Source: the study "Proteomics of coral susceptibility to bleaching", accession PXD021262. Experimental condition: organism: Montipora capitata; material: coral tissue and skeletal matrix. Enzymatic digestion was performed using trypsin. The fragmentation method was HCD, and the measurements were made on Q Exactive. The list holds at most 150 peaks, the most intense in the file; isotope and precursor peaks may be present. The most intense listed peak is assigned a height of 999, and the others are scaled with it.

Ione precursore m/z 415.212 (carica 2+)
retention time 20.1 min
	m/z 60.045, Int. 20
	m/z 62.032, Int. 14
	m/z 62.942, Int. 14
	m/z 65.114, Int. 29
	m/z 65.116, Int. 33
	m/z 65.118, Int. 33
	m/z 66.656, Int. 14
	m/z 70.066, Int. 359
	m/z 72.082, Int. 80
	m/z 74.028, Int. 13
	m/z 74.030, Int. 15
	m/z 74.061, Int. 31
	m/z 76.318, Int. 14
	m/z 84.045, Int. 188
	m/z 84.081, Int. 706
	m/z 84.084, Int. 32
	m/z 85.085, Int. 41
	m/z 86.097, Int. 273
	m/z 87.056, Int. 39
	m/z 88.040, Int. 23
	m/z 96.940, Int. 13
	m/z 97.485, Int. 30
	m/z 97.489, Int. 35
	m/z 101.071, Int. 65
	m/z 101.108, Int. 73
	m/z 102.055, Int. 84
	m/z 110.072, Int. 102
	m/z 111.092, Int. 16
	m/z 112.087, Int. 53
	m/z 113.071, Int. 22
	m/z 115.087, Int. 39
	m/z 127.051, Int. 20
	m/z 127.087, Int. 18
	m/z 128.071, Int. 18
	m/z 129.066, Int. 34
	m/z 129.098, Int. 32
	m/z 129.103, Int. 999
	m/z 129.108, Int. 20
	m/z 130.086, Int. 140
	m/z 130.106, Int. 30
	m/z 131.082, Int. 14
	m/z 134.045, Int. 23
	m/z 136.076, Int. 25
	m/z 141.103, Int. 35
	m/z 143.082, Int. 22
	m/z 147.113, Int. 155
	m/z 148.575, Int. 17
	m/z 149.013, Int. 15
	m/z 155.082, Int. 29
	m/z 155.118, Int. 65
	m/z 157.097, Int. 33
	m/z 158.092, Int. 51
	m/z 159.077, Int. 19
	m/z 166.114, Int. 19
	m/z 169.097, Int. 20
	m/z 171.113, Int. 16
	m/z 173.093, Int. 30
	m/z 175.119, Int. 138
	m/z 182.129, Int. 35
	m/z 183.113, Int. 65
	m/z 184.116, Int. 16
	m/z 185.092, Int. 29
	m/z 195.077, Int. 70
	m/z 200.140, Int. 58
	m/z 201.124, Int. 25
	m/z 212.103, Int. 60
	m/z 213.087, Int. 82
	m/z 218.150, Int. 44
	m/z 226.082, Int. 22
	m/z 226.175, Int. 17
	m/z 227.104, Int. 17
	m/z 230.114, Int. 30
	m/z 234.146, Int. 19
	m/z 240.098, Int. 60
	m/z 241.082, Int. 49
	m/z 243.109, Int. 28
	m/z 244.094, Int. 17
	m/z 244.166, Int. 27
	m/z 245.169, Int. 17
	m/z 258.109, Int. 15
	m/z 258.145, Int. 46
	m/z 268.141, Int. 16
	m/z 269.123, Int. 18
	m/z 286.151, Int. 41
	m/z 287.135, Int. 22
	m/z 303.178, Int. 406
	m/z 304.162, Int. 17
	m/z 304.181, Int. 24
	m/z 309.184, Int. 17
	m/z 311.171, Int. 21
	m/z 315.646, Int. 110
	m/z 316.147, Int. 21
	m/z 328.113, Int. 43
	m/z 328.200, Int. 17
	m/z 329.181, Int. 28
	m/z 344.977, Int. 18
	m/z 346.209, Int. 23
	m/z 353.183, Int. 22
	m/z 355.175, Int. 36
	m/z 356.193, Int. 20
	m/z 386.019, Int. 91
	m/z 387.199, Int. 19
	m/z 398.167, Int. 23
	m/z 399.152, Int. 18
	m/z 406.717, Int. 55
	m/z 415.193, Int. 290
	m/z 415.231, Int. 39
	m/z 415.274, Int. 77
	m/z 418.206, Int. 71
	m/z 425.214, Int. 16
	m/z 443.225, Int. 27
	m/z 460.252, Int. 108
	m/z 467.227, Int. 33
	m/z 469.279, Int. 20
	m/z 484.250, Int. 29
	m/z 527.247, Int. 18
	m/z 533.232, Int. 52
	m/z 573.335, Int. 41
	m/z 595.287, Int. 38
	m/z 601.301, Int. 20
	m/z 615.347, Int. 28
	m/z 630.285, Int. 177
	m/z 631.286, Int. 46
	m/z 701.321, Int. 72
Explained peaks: 175.119: y1, 303.178: y2, 418.206: y3, 533.232: y4, 630.285: y5, 315.646: y5^2+, 701.321: y6, 200.140: b2, 527.247: b5, 158.092: y1-NH3, 286.151: y2-NH3, 182.129: b2-H2O, 183.113: b2-NH3, 101.108: a1, 328.113: int(PDD), 399.152: int(APDD), 70.066: imm. P, 84.045: imm. Q-NH3, 84.081: imm. K-NH3, 88.040: imm. D, 101.071: imm. Q, 112.087: imm. R-NH3, 85.085: imm. K-NH3 M+1, 184.116: b2-NH3 M+1, 304.181: y2 M+1, 316.147: y5^2+ M+1, 631.286: y5 M+1
Peptide: KAPDDQR
Reliability: confident
PTMs: none
Calculated monoisotopic mass: 828.4090 Da
Explained intensity: 38%
Cleavages seen: 6 of 6
Order not shown by the fragments: none